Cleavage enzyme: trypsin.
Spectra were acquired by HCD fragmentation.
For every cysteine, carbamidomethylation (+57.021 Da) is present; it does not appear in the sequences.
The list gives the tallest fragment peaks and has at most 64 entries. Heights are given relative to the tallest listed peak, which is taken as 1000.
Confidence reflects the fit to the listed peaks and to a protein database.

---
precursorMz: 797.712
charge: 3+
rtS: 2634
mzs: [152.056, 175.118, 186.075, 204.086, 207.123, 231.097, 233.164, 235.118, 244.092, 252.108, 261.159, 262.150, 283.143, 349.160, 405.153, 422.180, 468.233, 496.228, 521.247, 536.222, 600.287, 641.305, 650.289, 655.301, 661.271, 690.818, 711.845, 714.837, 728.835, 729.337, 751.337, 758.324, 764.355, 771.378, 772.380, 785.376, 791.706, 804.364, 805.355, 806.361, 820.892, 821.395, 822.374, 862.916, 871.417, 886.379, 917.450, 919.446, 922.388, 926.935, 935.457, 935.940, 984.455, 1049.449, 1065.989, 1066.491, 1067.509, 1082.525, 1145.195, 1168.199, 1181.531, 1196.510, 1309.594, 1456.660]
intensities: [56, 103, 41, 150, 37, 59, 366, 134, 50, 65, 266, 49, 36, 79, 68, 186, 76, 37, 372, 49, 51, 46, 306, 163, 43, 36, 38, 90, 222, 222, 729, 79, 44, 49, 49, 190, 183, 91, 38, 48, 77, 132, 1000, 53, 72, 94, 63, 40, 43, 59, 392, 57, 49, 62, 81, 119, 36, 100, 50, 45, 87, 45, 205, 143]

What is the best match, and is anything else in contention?
1. IFYPHNFFDQFLATEVCSR (secure)

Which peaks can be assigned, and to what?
[(175.118, "y1"), (262.150, "y2"), (422.180, "y3"), (521.247, "y4"), (650.289, "y5"), (751.337, "y6"), (822.374, "y7"), (935.457, "y8"), (468.233, "y8++"), (1082.525, "y9"), (984.455, "y16++"), (1065.989, "y17++"), (261.159, "b2"), (772.380, "b6"), (919.446, "b7"), (1181.531, "b9"), (1309.594, "b10"), (655.301, "b10++"), (1456.660, "b11"), (728.835, "b11++"), (785.376, "b12++"), (820.892, "b13++"), (871.417, "b14++"), (935.940, "b15++"), (405.153, "y3-NH3"), (804.364, "y7-H2O"), (917.450, "y8-H2O"), (926.935, "b15-H2O++"), (233.164, "a2"), (791.706, "parent-H2O+++"), (207.123, "int(PH-CO)"), (231.097, "int(TE)"), (235.118, "int(PH)"), (244.092, "int(DQ)"), (252.108, "int(HN)"), (349.160, "int(PHN)"), (496.228, "int(PHNF)"), (758.324, "int(PHNFFD)"), (729.337, "b11++ isotope"), (821.395, "b13++ isotope"), (1066.491, "y17++ isotope")]